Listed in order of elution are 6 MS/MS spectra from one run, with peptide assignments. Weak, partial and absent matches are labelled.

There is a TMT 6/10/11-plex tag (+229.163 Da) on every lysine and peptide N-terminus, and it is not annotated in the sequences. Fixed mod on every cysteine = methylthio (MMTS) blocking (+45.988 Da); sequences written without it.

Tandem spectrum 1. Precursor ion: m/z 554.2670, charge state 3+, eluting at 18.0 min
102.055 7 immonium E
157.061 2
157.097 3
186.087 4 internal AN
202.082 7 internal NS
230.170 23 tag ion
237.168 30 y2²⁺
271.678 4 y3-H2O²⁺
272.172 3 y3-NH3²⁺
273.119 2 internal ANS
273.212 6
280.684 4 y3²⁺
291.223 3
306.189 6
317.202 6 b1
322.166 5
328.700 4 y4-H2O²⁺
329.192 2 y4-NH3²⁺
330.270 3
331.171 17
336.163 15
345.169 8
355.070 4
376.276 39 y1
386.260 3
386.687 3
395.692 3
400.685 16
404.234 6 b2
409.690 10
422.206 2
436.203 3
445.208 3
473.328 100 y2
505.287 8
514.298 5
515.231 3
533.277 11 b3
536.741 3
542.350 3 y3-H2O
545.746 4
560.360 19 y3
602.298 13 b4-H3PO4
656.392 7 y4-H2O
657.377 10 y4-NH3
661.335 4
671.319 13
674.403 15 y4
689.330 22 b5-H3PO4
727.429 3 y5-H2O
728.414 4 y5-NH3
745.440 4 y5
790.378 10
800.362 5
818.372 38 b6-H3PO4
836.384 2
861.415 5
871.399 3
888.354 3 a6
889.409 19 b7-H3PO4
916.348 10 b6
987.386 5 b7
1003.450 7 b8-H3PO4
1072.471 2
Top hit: SSES(+79.97)SEANSPK, likely, 80%; alternatively SSESS(+79.97)EANSPK, long shot, 15%
Too few site-determining ions to place the modification firmly.

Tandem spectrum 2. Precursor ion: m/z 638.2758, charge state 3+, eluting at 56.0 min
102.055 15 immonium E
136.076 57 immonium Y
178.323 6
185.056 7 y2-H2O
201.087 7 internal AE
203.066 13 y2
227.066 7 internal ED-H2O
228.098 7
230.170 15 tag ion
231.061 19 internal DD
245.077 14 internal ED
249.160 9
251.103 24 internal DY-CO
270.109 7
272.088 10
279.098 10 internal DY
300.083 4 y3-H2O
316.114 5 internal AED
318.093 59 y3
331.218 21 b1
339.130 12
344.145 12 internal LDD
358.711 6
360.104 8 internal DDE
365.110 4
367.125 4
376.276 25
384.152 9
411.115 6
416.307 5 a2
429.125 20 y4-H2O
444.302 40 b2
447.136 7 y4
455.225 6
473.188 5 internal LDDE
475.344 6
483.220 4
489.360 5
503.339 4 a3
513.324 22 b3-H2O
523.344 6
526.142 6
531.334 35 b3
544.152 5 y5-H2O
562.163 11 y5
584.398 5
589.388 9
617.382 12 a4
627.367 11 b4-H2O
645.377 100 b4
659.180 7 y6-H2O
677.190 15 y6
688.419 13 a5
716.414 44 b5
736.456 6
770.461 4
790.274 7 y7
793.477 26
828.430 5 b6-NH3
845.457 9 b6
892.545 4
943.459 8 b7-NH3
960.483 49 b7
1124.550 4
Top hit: TLSNAEDYLDDEDS(-18.01)D, likely, 70%; alternatively TLSNAEDYLDDEDSD(-18.01), long shot, 15%
Too few site-determining ions to place the modification firmly.

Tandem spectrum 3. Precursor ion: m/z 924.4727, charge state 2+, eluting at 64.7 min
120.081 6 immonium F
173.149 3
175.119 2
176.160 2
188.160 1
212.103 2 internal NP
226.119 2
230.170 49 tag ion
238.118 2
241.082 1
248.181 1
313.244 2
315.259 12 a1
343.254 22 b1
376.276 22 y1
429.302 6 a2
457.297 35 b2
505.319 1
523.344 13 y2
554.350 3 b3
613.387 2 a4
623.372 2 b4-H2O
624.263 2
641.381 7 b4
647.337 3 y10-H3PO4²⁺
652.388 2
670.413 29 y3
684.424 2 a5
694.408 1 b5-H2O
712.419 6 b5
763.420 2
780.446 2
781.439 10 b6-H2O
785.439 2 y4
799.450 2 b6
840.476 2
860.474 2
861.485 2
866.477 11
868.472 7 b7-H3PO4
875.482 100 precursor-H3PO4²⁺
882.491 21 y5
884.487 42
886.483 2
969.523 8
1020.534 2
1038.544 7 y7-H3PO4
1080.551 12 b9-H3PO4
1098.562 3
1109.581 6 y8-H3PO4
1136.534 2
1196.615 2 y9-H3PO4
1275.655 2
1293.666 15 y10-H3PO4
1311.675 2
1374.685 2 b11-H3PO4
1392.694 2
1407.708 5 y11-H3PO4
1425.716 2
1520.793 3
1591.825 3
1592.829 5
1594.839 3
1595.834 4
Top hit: LNPSASS(+79.97)PN(+0.98)FFK, very likely, 90%

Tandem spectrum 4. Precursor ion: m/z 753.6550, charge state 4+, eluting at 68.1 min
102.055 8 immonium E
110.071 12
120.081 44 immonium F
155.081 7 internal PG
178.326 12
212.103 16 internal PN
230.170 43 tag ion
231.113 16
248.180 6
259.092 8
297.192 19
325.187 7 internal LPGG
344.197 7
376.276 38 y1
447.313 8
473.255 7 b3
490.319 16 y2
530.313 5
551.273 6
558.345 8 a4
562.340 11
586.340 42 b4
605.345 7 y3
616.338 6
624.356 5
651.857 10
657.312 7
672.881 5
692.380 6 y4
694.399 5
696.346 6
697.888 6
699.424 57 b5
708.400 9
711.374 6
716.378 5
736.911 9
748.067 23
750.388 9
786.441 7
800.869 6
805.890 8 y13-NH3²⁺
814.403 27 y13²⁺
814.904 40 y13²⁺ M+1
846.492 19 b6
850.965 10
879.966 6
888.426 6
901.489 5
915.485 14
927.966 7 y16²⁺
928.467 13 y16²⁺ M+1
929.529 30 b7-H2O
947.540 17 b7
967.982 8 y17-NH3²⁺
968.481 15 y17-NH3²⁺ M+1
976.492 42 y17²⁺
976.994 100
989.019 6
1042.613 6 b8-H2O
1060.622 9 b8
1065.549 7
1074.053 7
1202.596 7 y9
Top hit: GEGILFTLPGGIPGRDPNANNSN(+0.98)NK, very likely, 90%

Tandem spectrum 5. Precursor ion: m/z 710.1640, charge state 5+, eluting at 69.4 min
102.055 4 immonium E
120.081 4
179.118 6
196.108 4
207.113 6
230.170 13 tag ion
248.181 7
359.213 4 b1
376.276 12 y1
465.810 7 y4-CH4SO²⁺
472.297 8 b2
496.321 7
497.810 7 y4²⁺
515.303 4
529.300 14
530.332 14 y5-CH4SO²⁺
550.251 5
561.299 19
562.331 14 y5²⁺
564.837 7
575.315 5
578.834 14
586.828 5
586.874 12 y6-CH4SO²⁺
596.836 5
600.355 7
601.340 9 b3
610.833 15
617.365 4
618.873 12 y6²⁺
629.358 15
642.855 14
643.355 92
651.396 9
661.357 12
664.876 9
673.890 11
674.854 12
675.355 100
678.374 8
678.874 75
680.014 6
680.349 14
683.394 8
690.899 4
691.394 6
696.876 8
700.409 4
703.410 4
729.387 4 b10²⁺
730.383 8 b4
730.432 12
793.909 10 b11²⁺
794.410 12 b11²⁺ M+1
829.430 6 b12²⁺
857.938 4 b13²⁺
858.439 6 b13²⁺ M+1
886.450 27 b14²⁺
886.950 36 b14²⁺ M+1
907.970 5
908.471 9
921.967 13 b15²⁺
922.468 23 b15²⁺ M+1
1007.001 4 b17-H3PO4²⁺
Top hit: ELEEISERLEEAGGATS(+79.97)AQIEM(+15.99)NKK picked at isotope +1, toss-up, 60%; alternatively ELEEISERLEEAGGAT(+79.97)SAQIEM(+15.99)NKK picked at isotope +1, long shot, 20%; alternatively ELEEISERLEEAGGAT(+79.97)SAQ(+0.98)IEM(+15.99)NKK, long shot, 15%

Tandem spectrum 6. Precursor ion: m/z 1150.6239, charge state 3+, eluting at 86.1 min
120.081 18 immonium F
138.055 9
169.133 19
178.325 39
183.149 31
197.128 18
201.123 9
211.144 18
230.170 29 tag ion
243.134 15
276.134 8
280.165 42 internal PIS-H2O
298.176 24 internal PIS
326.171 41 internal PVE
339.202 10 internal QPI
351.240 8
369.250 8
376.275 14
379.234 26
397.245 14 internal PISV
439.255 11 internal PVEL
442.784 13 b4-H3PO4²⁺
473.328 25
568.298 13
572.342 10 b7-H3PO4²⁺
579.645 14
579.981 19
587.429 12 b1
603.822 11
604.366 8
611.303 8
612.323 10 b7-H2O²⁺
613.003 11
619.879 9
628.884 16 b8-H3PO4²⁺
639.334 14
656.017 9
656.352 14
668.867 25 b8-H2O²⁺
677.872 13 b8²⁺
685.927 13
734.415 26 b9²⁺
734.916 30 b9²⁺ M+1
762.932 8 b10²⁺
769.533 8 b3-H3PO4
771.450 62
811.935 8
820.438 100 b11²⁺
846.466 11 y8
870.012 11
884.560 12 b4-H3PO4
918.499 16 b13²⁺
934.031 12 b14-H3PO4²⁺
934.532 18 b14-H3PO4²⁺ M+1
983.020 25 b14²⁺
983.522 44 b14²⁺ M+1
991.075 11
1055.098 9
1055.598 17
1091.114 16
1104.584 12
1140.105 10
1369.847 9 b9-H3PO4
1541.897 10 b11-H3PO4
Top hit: KLS(+79.97)DASTLIGDPVELQAVVEGFQPISVV, very likely, 85%

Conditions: The origin of the sample is Mus musculus. Recorded for this sample: strain: C57BL/6J; material: quadriceps muscle; extract: TiO2 phosphopeptide enrichment (acetyl-lysine flow-through); sex: male; mixed groups: young, aged, aged + Corylin, pooled reference. The proteins underwent trypsin digestion. Which instrument? Orbitrap Fusion Lumos.